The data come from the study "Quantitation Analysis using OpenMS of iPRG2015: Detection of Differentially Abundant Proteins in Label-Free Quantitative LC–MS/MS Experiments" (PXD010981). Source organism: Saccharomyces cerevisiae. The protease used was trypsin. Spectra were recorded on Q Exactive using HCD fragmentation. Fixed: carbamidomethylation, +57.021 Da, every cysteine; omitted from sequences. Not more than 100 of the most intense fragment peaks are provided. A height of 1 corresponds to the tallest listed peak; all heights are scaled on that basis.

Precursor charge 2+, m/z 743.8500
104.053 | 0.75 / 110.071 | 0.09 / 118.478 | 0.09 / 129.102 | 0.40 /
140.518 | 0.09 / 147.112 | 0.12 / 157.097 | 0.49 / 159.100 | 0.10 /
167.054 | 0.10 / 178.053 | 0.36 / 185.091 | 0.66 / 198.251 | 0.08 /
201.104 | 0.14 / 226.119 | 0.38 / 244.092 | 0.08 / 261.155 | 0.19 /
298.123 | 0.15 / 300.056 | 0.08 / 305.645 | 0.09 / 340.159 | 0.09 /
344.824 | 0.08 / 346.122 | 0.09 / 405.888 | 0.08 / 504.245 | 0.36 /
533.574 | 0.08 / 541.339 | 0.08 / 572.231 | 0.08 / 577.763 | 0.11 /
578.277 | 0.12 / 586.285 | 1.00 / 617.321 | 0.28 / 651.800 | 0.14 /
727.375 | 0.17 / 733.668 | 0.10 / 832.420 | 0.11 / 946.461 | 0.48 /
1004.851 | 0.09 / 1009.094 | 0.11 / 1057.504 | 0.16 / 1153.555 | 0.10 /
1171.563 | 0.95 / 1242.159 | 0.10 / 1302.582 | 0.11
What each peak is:
104.05 → imm. M
129.10 → y1-H2O
147.11 → y1
157.10 → a2
185.09 → b2
226.12 → internal PQ
244.09 → internal EN
261.16 → y2
298.12 → b3-H2O
340.16 → internal PQN
504.25 → y5
586.29 → y11++
617.32 → y6
651.80 → y12++
832.42 → y8
946.46 → y9
1057.50 → y10-NH3
1153.56 → y11-H2O
1171.56 → y11
Proposed peptide: SPMPQNNTLGGENK
Estimated confidence: 0.99
Mods: none
Precursor mass error: -1.8 ppm
Cleavages seen: 8 of 13
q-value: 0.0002
Protein: Bud neck protein 5 (BNI5, P53890)
Precursor neutral mass: 1485.685 Da
Stretches of unproven order: S1-P2, P4-Q5, N7-T8, G10-E12